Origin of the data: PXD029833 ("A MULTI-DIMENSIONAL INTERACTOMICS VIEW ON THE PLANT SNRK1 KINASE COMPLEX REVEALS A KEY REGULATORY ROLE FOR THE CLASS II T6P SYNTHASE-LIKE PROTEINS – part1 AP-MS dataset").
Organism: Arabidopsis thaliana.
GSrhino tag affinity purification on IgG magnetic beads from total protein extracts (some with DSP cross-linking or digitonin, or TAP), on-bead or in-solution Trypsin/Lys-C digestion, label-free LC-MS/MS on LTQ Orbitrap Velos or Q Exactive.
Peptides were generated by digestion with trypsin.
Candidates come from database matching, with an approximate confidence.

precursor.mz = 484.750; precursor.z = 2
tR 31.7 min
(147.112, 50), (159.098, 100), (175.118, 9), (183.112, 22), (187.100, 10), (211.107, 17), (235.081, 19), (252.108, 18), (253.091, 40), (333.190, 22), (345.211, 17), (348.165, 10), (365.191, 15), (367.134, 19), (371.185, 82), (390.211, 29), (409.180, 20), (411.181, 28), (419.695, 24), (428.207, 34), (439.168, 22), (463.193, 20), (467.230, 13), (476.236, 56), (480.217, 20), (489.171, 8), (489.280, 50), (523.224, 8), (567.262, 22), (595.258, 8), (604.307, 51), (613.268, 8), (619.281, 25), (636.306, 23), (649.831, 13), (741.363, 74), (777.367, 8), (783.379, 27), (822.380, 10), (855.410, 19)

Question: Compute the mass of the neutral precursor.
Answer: First m/z − 1.00728, then × 2: 967.485 Da.

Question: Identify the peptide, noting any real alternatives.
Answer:
1. LNHDVGWK, probability 0.99

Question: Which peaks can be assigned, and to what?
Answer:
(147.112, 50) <y1>, (159.098, 100) <?>, (175.118, 9) <?>, (183.112, 22) <?>, (187.100, 10) <?>, (211.107, 17) <b2-NH3>, (235.081, 19) <?>, (252.108, 18) <int NH>, (253.091, 40) <int HD>, (333.190, 22) <y2>, (345.211, 17) <?>, (348.165, 10) <b3-NH3>, (365.191, 15) <b3>, (367.134, 19) <int NHD>, (371.185, 82) <y6²⁺>, (390.211, 29) <y3>, (409.180, 20) <int HDVG>, (411.181, 28) <?>, (419.695, 24) <y7-NH3²⁺>, (428.207, 34) <y7²⁺>, (439.168, 22) <?>, (463.193, 20) <b4-NH3>, (467.230, 13) <?>, (476.236, 56) <parent-NH3²⁺>, (480.217, 20) <b4>, (489.171, 8) <?>, (489.280, 50) <y4>, (523.224, 8) <?>, (567.262, 22) <?>, (595.258, 8) <?>, (604.307, 51) <y5>, (613.268, 8) <?>, (619.281, 25) <b6-NH3>, (636.306, 23) <b6>, (649.831, 13) <?>, (741.363, 74) <y6>, (777.367, 8) <?>, (783.379, 27) <?>, (822.380, 10) <b7>, (855.410, 19) <y7>

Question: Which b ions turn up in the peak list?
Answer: b3, b4, b6 and b7.